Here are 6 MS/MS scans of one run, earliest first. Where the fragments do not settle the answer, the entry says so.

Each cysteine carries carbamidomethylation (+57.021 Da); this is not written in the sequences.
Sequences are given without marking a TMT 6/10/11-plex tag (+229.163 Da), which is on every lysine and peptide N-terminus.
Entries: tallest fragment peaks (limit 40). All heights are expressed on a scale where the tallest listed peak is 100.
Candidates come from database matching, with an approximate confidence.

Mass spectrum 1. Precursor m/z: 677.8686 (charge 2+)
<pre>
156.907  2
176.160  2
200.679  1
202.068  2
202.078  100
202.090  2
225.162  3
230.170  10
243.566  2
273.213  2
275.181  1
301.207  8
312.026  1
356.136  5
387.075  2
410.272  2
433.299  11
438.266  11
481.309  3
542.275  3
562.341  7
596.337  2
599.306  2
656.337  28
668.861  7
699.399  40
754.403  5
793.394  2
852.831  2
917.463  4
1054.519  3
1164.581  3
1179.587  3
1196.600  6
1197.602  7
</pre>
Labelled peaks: -
Sequence: no peptide assigned
Measured neutral mass: 1353.723 Da

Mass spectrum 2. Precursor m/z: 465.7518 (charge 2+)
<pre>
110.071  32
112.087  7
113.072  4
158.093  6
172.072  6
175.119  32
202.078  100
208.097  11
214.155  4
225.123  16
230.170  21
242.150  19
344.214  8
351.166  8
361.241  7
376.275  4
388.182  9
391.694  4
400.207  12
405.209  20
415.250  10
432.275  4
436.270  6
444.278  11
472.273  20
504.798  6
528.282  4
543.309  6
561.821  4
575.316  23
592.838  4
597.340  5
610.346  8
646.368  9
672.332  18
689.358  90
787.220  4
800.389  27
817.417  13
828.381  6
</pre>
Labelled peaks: -
Sequence: unassigned
Measured neutral mass: 929.489 Da

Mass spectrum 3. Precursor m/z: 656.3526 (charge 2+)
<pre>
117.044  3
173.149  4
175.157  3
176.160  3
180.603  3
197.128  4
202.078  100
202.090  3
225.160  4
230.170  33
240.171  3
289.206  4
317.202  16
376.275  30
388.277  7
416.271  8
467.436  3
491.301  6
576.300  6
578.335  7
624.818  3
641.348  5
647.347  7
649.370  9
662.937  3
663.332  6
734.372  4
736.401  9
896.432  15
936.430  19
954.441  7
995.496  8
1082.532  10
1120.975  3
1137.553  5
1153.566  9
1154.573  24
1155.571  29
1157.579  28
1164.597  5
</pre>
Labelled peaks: whole tag (230.170) | y(1) (376.275) | b(7) (936.430) | b(1) (317.202) | y(6) (896.432) | y(4) (649.370) | y(5) (736.401) | b(2) (416.271) | y(7) (995.496) | p-H2O++ (647.347) | a(2) (388.277) | b(4) (663.332) | b(3) (576.300) | y(2) (491.301) | a(1) (289.206)
Sequence: SVCSGTDK, probability 0.90
Error: +0.0 ppm; Bonds covered: 6 of 7; Measured neutral mass: 1310.691 Da

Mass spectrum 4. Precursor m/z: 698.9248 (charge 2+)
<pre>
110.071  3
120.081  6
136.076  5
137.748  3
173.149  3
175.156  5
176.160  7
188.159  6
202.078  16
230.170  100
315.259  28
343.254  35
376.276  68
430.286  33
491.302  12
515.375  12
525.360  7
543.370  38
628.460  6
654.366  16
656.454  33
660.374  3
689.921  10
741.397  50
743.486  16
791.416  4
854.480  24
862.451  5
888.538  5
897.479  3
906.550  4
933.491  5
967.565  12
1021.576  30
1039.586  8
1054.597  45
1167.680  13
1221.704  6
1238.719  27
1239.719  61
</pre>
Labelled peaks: whole tag (230.170) | y(1) (376.276) | y(7) (1054.597) | b(3) (543.370) | b(1) (343.254) | b(2) (430.286) | b(7) (1021.576) | a(1) (315.259) | y(5) (854.480) | y(3) (654.366) | b(5) (743.486) | a(3) (515.375) | y(6) (967.565) | p-H2O++ (689.921) | b(3)-H2O (525.360) | immonium Y (136.076)
Sequence: LSLSLDYK, probability 0.50; alternatively ISLSIYDK, probability 0.20
Measured neutral mass: 1395.835 Da

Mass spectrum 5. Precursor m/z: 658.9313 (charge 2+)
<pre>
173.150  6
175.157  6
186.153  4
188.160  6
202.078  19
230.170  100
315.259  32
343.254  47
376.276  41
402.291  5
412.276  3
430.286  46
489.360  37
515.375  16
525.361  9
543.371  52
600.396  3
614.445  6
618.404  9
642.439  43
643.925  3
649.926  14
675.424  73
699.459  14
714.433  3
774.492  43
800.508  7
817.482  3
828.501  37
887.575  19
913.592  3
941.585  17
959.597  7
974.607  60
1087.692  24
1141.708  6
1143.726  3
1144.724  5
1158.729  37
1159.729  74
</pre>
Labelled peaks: whole tag (230.170) | y(4) (675.424) | y(7) (974.607) | b(3) (543.371) | b(1) (343.254) | b(2) (430.286) | y(5) (774.492) | b(4) (642.439) | y(1) (376.276) | y(2) (489.360) | b(6) (828.501) | a(1) (315.259) | y(6) (887.575) | b(7) (941.585) | a(3) (515.375) | p-H2O++ (649.926) | b(5) (699.459) | b(3)-H2O (525.361) | y(3) (618.404) | a(6) (800.508) | a(4) (614.445) | a(2) (402.291) | b(2)-H2O (412.276) | y(3)-H2O (600.396) | a(7) (913.592)
Sequence: LSLVGELK, probability 0.99
Error: -0.0 ppm; Bonds covered: 7 of 7; Measured neutral mass: 1315.848 Da

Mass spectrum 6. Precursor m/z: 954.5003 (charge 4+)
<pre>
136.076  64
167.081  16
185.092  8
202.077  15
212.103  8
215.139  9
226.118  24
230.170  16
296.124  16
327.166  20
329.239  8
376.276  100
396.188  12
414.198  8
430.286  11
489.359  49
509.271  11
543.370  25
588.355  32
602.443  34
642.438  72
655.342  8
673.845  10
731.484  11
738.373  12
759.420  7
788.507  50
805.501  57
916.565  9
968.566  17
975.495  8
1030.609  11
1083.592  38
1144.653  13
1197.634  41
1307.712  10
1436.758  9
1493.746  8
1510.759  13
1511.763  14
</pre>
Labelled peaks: -
Sequence: no reliable match
Measured neutral mass: 3813.972 Da

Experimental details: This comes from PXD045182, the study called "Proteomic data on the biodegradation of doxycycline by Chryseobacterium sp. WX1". The sample analysed here came from Chryseobacterium sp. P567. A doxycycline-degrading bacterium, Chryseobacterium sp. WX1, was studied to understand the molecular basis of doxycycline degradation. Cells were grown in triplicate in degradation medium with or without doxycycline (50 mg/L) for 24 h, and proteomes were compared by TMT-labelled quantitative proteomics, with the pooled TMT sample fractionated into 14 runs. Digestion: trypsin. Mass spectrometer Orbitrap Exploris 480, fragmentation HCD.